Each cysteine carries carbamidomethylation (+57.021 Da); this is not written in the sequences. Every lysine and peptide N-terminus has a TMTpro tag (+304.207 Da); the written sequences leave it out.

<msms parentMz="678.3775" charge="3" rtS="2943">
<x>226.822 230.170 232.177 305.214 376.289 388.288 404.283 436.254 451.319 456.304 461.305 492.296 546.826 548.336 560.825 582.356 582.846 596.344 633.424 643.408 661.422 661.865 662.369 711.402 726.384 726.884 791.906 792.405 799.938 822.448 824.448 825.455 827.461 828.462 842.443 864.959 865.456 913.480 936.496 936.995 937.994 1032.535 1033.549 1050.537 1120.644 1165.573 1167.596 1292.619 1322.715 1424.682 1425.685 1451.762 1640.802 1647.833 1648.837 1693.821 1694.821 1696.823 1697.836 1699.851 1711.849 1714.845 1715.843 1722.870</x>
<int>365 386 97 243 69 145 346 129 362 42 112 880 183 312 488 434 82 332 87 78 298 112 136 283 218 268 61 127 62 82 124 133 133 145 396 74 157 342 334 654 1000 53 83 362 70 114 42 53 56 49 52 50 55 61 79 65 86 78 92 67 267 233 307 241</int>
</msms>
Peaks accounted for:
  305.214 intact tag
  436.254 b1
  451.319 y1
  492.296 b3++
  560.825 b4++
  582.356 y2
  596.344 b5++
  661.865 b6++
  662.369 b6++ isotope
  711.402 y3
  726.384 b7++
  726.884 b7++ isotope
  791.906 b8++
  842.443 y4
  913.480 y5
  1032.535 y6-H2O
  1050.537 y6
  1120.644 b4
  1165.573 y7
  1322.715 b6
  1451.762 b7
Putative peptide: MKDHAMEMK, almost certain, 99%
Modifications: only the fixed ones; Formula: C69[13C]21H152N16[15N]6O23S3; Explained intensity: 42%; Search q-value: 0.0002; Protein match: Uncharacterized protein (Bd1719, Q6MMB7); Residues: 66-74; Species: Bdellovibrio bacteriovorus

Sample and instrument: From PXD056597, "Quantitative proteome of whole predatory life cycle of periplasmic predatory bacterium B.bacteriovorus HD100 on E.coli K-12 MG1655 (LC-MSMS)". The sample is from Bdellovibrio bacteriovorus HD100. Experimental condition: strain: HD100 and K-12 MG1655; material: cell pellet; genotype: wild type; medium: Ca/HEPES buffer. Protein cleavage by trypsin. Analysis was carried out on Orbitrap Fusion Lumos.